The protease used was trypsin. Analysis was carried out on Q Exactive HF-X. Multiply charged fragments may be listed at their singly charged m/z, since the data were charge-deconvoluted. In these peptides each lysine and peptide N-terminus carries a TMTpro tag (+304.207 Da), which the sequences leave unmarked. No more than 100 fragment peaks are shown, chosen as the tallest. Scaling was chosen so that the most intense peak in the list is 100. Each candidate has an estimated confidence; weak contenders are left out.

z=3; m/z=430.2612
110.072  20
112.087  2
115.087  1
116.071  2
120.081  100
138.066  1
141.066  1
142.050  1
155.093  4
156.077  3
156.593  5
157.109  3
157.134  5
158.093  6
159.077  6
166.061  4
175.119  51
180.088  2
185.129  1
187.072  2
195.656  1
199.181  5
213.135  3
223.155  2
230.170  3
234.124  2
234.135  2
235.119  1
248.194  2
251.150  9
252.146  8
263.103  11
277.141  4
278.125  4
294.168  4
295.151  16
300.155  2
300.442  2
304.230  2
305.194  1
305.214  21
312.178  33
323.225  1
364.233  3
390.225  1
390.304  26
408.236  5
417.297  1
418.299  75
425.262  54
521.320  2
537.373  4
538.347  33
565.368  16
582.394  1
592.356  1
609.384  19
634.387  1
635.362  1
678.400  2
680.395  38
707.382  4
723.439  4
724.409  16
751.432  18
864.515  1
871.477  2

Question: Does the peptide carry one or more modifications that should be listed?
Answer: Yes. Modification list: deamidation on N3.

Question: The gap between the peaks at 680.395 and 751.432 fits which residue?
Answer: They sit 71.037 apart, and that matches alanine (A) (residue mass 71.037).

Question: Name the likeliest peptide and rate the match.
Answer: LFN[+0.9840]AIIHR (secure)

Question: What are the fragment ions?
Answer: 175.119 y1 | 312.178 y2 | 156.593 y2(2+) | 425.262 y3 | 213.135 y3(2+) | 538.347 y4 | 609.384 y5 | 305.194 y5(2+) | 724.409 y6 | 871.477 y7 | 418.299 b1 | 565.368 b2 | 680.395 b3 | 751.432 b4 | 864.515 b5 | 157.109 y1-H2O | 158.093 y1-NH3 | 294.168 y2-H2O | 295.151 y2-NH3 | 408.236 y3-NH3 | 521.320 y4-NH3 | 592.356 y5-NH3 | 707.382 y6-NH3 | 390.304 a1 | 537.373 a2 | 723.439 a4 | 157.134 AI-CO internal | 159.077 N[+0.9840]A-CO internal | 185.129 AI internal | 187.072 N[+0.9840]A internal | 223.155 IH-CO internal | 251.150 IH internal | 263.103 FN[+0.9840] internal | 300.155 N[+0.9840]AI internal | 364.233 IIH internal | 110.072 Imm-H | 112.087 Imm-R-NH3 | 120.081 Imm-F | 305.214 whole tag

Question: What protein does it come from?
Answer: Plectin (PLEC, Q15149), residues 329 to 336.